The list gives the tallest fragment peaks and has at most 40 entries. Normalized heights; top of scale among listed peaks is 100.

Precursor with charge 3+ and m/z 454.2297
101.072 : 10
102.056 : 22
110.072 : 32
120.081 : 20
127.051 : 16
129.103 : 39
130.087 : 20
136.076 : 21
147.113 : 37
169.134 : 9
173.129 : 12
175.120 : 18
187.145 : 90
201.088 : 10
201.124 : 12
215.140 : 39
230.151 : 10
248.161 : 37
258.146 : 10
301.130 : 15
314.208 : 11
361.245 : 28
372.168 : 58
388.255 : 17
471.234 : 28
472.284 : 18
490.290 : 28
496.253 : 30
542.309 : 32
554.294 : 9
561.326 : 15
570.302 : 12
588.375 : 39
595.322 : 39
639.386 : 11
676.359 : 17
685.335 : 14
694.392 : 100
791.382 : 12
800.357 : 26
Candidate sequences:
- AYHVVDDAELTK, near certain
Formula: C60H93N15O21
Mass error: +0.2 ppm
Bond coverage: 9 of 11
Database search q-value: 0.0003
Measured neutral mass: 1359.667 Da
Peak assignments:
102.06: E immonium
110.07: H immonium
129.10: y1-H2O
130.09: y1-NH3
136.08: Y immonium
147.11: y1
187.15: internal LT-CO
201.09: internal AE
215.14: internal LT
230.15: y2-H2O
248.16: y2
301.13: internal YH
361.25: y3
372.17: b3
471.23: b4
472.28: y4-H2O
490.29: y4
542.31: a5
561.33: y5
570.30: b5
676.36: y6
685.34: b6
791.38: y7
800.36: b7

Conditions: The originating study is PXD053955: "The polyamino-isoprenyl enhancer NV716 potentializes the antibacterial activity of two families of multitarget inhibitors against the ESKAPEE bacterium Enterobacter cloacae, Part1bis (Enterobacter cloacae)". The analysed material came from Enterobacter cloacae. The sample: strain: ATCC 23355; material: cell lysate; extract: streptavidin enrichment of click-labelled proteins. Proteins were subjected to digestion with trypsin. Source instrument: Q Exactive Plus. Multiply charged fragments may be listed at their singly charged m/z, since the data were charge-deconvoluted.